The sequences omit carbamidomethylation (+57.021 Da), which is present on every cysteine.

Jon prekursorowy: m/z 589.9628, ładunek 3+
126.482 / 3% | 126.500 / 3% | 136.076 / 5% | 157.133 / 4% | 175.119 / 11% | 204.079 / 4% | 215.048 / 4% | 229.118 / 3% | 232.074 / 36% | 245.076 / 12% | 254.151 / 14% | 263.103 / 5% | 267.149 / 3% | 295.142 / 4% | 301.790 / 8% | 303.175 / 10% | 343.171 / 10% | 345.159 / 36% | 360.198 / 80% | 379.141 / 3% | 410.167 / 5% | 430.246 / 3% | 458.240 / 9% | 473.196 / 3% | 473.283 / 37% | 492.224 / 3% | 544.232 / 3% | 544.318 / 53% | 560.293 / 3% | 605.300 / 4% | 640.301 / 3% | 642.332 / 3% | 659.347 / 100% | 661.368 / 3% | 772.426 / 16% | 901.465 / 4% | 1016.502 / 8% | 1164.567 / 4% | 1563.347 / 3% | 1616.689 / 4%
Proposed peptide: ACIIFFDEIDAIGGAR
Reliability: confident
Close rivals: n/a
Modified residues: only the fixed ones; Share of listed intensity explained: 86%; Backbone bonds with an ion: 13 of 15; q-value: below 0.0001; Protein: 26S proteasome regulatory subunit 7 homolog (SMACR_00604, A0A8S8ZNW1); Position in protein: 275-290; Species: Sordaria macrospora; Precursor neutral mass: 1766.867 Da
Interpreted peaks:
175.12	y(1)
303.18	y(3)
360.20	y(4)
473.28	y(5)
544.32	y(6)
659.35	y(7)
772.43	y(8)
901.47	y(9)
1016.50	y(10)
232.07	b(2)
345.16	b(3)
458.24	b(4)
605.30	b(5)
343.17	y(4)-NH3
204.08	a(2)
430.25	a(4)
229.12	int ID
245.08	int DE
263.10	int FD
267.15	int FF-CO
295.14	int FF
410.17	int FFD

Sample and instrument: Organism of origin: Sordaria macrospora. Mycelium ground in liquid nitrogen, buffer extraction, ethanol precipitation, trypsin or GluC digestion; fractionated peptides on Ultimate 3000 nanoLC with Q Exactive HF, or unfractionated on Orbitrap Fusion Lumos for label-free quantification and PRM; PEAKS searches. Sample details: strain: R19027 (wild type); genotype: wild type; genome: PRJNA391581; material: mycelium; time: 7 days; medium: BMM liquid medium; method: trypsin digestion, pH 8. Enzymatic digestion was performed using trypsin.